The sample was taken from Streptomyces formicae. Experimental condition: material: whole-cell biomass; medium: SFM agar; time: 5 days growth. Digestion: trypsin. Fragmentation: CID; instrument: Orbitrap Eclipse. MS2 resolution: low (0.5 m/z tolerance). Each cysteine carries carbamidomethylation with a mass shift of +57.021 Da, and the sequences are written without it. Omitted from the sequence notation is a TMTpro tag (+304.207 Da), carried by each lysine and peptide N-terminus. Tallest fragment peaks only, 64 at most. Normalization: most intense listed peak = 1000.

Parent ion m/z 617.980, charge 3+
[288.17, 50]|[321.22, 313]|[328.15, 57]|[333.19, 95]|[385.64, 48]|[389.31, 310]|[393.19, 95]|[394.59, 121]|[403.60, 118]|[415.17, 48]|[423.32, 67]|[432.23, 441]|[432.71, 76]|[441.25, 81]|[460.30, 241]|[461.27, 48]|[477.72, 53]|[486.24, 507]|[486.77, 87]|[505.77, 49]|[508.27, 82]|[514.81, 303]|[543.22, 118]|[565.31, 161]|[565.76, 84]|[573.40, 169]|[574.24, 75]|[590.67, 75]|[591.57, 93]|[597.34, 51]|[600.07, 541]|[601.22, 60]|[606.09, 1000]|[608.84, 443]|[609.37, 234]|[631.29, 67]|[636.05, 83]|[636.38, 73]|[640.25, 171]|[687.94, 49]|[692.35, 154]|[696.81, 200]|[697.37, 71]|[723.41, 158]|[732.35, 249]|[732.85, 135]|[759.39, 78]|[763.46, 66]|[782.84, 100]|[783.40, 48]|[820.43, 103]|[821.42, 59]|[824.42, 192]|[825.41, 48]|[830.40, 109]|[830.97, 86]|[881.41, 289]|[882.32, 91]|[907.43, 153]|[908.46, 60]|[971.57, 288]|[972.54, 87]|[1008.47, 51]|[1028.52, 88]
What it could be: {"DSESTGPDGELATLR": "99%"}
Modified residues: only the fixed ones; Formula: C70[13C]7H127N19[15N]2O31; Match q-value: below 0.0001; From protein: Mini-circle protein (KY5_7687c, A0A291QMQ2); Order not shown by the fragments: D1-E3, P7-D8, G9-E10, L14-R15
Ions assigned: 486.24: y9^2 | 608.84: y12^2 | 389.31: y3 | 514.81: y10^2 | 881.41: b6 | 971.57: y9 | 732.35: b12^2 | 460.30: y4 | 696.81: b11^2 | 824.42: b5 | 640.25: b10^2 | 573.40: y5 | 565.31: y11^2 | 723.41: b4 | 830.40: b14-18^2 | 782.84: b13^2 | 882.32: b6 iso1 | 1028.52: y10 | 972.54: y9 iso1 | 759.39: y7 | 574.24: y5 iso1 | 636.38: b3 | 631.29: b10-18^2 | 288.17: y2 | 687.94: b11-18^2 | 505.77: y10-18^2 | 461.27: y4 iso1 | 825.41: b5 iso1